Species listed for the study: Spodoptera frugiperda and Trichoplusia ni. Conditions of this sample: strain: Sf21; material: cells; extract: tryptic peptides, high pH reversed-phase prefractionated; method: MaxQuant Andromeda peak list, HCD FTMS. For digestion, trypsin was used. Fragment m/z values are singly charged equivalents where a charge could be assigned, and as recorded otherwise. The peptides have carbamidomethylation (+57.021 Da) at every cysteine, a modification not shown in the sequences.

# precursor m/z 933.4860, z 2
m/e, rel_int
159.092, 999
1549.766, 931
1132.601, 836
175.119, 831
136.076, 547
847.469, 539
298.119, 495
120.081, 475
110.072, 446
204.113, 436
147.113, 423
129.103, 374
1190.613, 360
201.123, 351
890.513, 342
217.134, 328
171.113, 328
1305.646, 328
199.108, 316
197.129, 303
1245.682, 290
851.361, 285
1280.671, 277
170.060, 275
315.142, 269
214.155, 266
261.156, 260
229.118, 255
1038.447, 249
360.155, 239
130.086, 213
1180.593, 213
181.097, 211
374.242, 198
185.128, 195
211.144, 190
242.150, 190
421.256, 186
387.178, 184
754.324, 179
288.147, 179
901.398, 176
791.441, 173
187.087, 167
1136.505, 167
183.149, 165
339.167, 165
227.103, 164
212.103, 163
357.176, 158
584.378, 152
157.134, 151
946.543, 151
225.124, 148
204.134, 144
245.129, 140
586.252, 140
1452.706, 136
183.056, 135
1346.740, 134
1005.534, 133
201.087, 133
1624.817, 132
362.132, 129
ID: QLDYTIGEVPITFVDR [0.98]
Modifications: none
Elemental formula: C85H132N20O27
Monoisotopic mass: 1864.9571 Da
Error: +0.2 ppm
Cleavages seen: 8 of 15
Matched peaks: 120.081 -> imm(F), 136.076 -> imm(Y), 175.119 -> y1+, 214.155 -> a2+, 225.124 -> b2-NH3+, 242.150 -> b2+, 339.167 -> b3-H2O+, 357.176 -> b3+, 847.469 -> y7+, 946.543 -> y8+, 1132.601 -> y10+, 1245.682 -> y11+, 1346.740 -> y12+, 1624.817 -> y14+